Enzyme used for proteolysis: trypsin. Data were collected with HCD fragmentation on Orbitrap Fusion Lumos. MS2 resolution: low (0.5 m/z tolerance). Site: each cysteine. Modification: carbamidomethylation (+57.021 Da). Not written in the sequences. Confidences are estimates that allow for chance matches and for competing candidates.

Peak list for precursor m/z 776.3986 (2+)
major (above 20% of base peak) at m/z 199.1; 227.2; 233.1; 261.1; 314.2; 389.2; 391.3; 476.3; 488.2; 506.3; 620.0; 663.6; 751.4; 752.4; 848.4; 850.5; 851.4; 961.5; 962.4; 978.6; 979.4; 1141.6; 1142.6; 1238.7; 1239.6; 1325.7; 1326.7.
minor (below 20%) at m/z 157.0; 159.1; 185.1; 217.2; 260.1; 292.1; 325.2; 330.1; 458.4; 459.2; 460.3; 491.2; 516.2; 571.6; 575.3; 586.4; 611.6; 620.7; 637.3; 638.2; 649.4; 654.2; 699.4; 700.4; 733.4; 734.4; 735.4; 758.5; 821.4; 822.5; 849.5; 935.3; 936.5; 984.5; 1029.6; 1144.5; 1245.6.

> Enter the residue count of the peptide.
The peptide is 13 residues long.

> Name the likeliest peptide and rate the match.
LLSPYQVNMDMIK (prob. 99%)

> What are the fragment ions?
199.1,a2
227.2,b2
260.1,y2
314.2,b3
391.3,y3
506.3,y4
571.6,y9++
620.0,y10++
637.3,y5
663.6,y11++
733.4,y6-H2O
751.4,y6
752.4,y6 isotope
850.5,y7
851.4,y7 isotope
961.5,y8-NH3
962.4,y8-NH3 isotope
978.6,y8
1029.6,b9-NH3
1141.6,y9
1142.6,y9 isotope
1144.5,b10-NH3
1238.7,y10
1239.6,y10 isotope
1325.7,y11
1326.7,y11 isotope

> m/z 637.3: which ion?
At m/z 637.3 the ion is y5, which denotes the last 5 residues (MDMIK), charge 1+.

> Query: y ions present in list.
y2, y3, y4, y5, y6, y7, y8, y9, y10 and y11.

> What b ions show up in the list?
b2 and b3.

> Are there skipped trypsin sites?
Count: 0.